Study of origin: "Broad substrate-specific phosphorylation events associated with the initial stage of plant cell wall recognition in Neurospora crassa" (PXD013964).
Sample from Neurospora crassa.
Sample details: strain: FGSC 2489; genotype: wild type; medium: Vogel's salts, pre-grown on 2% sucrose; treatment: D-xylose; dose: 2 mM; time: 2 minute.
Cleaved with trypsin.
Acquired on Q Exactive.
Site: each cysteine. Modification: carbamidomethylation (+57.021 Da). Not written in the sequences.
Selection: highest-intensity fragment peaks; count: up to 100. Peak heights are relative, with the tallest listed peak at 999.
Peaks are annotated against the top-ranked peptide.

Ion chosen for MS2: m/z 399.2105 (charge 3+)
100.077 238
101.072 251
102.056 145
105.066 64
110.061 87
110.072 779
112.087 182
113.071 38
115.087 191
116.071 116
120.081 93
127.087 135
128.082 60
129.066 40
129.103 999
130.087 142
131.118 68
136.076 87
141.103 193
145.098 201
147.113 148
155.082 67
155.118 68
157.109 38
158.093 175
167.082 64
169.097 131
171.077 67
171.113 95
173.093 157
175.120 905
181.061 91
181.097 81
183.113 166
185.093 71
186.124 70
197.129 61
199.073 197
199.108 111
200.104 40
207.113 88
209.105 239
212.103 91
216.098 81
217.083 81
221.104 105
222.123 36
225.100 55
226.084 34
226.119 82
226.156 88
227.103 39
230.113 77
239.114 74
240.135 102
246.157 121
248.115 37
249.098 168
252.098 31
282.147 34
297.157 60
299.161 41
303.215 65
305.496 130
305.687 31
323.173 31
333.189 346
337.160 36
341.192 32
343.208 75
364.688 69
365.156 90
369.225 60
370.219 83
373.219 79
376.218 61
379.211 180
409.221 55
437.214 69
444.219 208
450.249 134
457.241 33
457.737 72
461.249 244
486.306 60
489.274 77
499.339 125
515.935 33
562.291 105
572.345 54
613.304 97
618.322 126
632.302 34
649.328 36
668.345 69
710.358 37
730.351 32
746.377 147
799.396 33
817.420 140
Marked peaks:
m/z 175.120: y1
m/z 110.072: imm(H)
m/z 333.189: y3
m/z 101.072: imm(Q)
m/z 461.249: y4
m/z 444.219: y4-NH3
m/z 112.087: imm(R-NH3)
m/z 379.211: b3
m/z 158.093: y1-NH3
m/z 746.377: y7
m/z 817.420: y8
m/z 450.249: b4
m/z 246.157: y2
m/z 562.291: y5
m/z 364.688: y7-H2O++
m/z 157.109: y1-H2O
m/z 649.328: y6
m/z 222.123: y4-H2O++
m/z 632.302: y6-NH3
First choice: LQHAPSTQSAR
Posterior probability: 99%
Molecular formula: C49H82N18O17
Calculated mass: 1194.6105 Da
Error: -0.7 ppm
Intensity explained: 34%
Backbone bonds with an ion: 8 of 10
Protein: Anucleate primary sterigmata protein B (NCU17239, V5IMM0)
Protein positions: 329-339
Protein's organism: Neurospora crassa
Precursor neutral mass: 1194.610 Da
Order not shown by the fragments: L1-H3